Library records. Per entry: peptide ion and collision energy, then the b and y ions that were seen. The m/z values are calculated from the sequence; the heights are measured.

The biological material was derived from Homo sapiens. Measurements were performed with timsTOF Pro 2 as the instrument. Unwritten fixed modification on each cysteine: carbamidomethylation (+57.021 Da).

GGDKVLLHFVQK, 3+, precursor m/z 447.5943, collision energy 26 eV
(374.24 182) [y3] (410.74 1000) [b8^2+]
(492.31 67) [y8^2+] (521.31 79) [y4]
(570.32 327) [b6] (658.37 448) [y5]
(683.41 461) [b7] (884.54 139) [y7]

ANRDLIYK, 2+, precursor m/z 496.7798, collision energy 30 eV
(147.11 180) [y1] (310.18 238) [y2]
(342.19 508) [b3] (457.22 1000) [b4]
(570.30 680) [b5] (683.38 590) [b6]
(846.45 303) [b7] (921.52 82) [y7]

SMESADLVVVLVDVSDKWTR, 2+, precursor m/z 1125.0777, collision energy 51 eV
(462.25 284) [y3] (621.22 324) [b6]
(734.30 1000) [b7] (792.40 892) [y6]
(1105.56 135) [y9] (1218.65 757) [y10]
(1317.72 351) [y11] (1416.78 527) [y12]

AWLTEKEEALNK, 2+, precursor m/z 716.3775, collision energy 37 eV
(258.12 812) [b2] (261.16 987) [y2]
(371.21 312) [b3] (374.24 325) [y3]
(445.28 300) [y4] (472.26 450) [b4]
(574.32 562) [y5] (601.30 387) [b5]
(703.36 650) [y6] (831.46 1000) [y7]
(858.44 513) [b7] (960.50 188) [y8]
(987.48 137) [b8] (1058.52 300) [b9]
(1061.55 150) [y9] (1171.60 750) [b10]
(1174.63 625) [y10] (1285.64 137) [b11]